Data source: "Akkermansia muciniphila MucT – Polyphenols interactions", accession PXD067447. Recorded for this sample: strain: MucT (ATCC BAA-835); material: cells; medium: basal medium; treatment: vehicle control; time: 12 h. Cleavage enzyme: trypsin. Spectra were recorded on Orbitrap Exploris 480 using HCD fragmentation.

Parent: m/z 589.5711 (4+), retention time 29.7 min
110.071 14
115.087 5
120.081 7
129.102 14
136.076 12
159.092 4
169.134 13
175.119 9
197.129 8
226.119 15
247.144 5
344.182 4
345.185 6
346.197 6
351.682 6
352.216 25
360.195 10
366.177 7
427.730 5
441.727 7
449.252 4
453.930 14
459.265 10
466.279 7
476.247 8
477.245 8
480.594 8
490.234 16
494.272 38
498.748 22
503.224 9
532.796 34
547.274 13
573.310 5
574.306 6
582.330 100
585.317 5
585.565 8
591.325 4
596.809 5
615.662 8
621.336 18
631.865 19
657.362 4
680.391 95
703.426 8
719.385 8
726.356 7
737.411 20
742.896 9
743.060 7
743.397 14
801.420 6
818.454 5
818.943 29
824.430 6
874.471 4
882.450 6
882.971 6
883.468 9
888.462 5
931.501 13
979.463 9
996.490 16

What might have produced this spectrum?
1. KDIHPQYNPVVFVDITTGRR (99%)

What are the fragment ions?
y(1) 175.12, y(6) 703.43, y(6)++ 352.22, y(7) 818.45, y(8)++ 459.27, y(9)++ 532.80, y(10)++ 582.33, y(11)++ 631.87, y(12)++ 680.39, y(12)+++ 453.93, y(13)++ 737.41, y(14)++ 818.94, y(15)++ 882.97, y(16)++ 931.50, y(16)+++ 621.34, y(19)+++ 743.06, b(4) 494.27, b(5) 591.33, b(6) 719.39, b(6)++ 360.20, b(7) 882.45, b(7)++ 441.73, b(8) 996.49, b(8)++ 498.75, b(9)++ 547.27, b(10)++ 596.81, b(15)++ 883.47, y(7)-NH3 801.42, b(2)-H2O 226.12, b(4)-NH3 477.25, b(5)-H2O 573.31, b(6)-NH3++ 351.68, b(8)-NH3 979.46, b(8)-NH3++ 490.23, a(4) 466.28, precursor-NH3++++ 585.32, internal PV-CO 169.13, internal PV 197.13, internal VF 247.14, internal DIH 366.18, internal PQYN 503.22, internal PVVFVD 657.36, H immonium 110.07, F immonium 120.08, Y immonium 136.08, precursor-NH3++++ isotope 585.57, y(19)+++ isotope 743.40

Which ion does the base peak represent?
At m/z 582.330 the ion is y(10)++, which denotes the last 10 residues (VFVDITTGRR), charge 2+.